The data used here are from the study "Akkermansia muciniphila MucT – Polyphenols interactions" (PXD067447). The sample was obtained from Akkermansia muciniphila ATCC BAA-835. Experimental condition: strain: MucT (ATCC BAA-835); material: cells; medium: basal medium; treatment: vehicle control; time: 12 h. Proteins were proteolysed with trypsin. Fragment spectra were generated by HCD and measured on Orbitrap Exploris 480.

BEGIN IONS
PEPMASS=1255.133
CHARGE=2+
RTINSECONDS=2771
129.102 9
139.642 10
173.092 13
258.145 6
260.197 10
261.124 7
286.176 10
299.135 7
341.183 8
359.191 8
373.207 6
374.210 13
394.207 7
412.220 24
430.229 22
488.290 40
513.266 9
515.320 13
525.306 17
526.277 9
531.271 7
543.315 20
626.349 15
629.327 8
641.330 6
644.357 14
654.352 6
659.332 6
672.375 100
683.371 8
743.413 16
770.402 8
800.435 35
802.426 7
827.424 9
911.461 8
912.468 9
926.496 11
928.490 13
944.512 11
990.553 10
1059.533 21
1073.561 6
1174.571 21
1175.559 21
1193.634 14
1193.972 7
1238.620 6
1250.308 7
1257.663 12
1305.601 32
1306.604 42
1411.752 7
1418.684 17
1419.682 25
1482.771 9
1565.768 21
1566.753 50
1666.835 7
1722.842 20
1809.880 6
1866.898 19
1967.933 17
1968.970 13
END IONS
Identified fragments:
y2 +LK: 260.20
y4 +PM: 488.29
y6 +PS: 672.38
y7 +A: 743.41
y8 +G: 800.44
y9 +Q: 928.49
y10 +M: 1059.53
y12 +MD: 1305.60
y13 +I: 1418.68
b2 +TA: 173.09
b3 +L: 286.18
b4 +S: 373.21
b5 +G: 430.23
b6 +L: 543.32
b7 +T: 644.36
b11: 944.51
y1-H2O: 129.10
y3-NH3: 374.21
y9-NH3: 911.46
b5-H2O: 412.22
b6-H2O: 525.31
b7-H2O: 626.35
b8-H2O: 683.37
b9-H2O: 770.40
b10-H2O: 827.42
b11-H2O: 926.50
b12-H2O: 1073.56
a6: 515.32
internal-LSG: 258.15
internal-SGLT: 359.19
y9-NH3+i: 912.47
y12+i: 1306.60
y13+i: 1419.68
Best candidate: TALSGLTGSGVFIMDMQGAPSPMLK
Match confidence: firm
Modifications: none; Calculated mass: 2508.2426 Da; Bonds covered: 16 of 24; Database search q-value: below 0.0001; Precursor neutral mass: 2508.251 Da; Order not fixed by the main ion series: T1-A2, G8-V11, M14-D15, P20-S21, P22-M23, L24-K25